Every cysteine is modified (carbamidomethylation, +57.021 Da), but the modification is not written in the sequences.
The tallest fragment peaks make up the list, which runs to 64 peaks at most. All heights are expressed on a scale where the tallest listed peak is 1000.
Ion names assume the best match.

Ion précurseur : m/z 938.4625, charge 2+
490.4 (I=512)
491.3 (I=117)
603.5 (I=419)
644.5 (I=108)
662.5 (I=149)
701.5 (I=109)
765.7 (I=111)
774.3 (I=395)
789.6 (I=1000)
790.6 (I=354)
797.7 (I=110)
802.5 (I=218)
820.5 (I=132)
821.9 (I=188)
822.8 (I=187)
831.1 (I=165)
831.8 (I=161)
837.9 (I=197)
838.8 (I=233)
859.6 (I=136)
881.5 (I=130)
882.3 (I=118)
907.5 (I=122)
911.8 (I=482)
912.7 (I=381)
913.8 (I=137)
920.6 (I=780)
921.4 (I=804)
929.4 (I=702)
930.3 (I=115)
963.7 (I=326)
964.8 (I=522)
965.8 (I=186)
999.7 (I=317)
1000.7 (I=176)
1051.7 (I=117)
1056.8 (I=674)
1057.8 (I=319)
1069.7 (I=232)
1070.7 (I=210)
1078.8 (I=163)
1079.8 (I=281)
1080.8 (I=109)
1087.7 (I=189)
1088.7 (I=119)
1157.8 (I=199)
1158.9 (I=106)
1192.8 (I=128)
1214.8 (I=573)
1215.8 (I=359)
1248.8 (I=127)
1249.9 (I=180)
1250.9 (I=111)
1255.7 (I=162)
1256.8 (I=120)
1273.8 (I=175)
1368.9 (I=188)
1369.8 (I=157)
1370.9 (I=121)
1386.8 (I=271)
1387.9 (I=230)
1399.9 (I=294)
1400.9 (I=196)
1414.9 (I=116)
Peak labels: 490.4 = y4, 603.5 = y5 +L, 789.6 = y6 +W, 999.7 = y8 +PI, 1056.8 = y9 +G, 1157.8 = y10 +T, 1214.8 = y11 +G, 1399.9 = y13 +GQ, 774.3 = y14(2+) +F, 838.8 = y15(2+) +E, 662.5 = b6, 820.5 = b8 +GT, 1087.7 = b11 +GPI, 1273.8 = b12 +W, 1386.8 = b13 +L, 644.5 = b6-H2O, 701.5 = b7-H2O, 802.5 = b8-H2O, 859.6 = b9-H2O, 1069.7 = b11-H2O, 1255.7 = b12-H2O, 1368.9 = b13-H2O, 929.4 = precursor-H2O(2+), 491.3 = y4+i, 790.6 = y6+i, 1000.7 = y8+i, 1057.8 = y9+i, 1088.7 = b11+i, 1158.9 = y10+i, 1215.8 = y11+i, 1256.8 = b12-H2O+i, 1387.9 = b13+i, 1400.9 = y13+i
Suggested sequence: EAEFGQGTGPIWLN(deam)EVK - good, 95%
Elemental formula: C85H126N20O28
Calculated mass: 1874.9050 Da
Share of listed intensity explained: 57%
Bond coverage: 10 of 16
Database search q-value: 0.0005
Organism: Homo sapiens
Stretches of unproven order: E1-A2, G5-Q6, P10-I11, N14-K17

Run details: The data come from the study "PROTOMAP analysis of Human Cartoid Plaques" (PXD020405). Species of origin: Homo sapiens. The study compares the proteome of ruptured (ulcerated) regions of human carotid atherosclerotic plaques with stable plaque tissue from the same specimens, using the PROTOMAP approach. Conditions of this sample: material: carotid atherosclerotic plaque tissue; clinical group: carotid atherosclerosis; method: SDS-PAGE in-gel tryptic digest, label-free LC-MS/MS; fraction: gel band 3. Protease: trypsin. Fragmentation = CID. Fragments were measured at unit resolution, so match them within 0.5 m/z.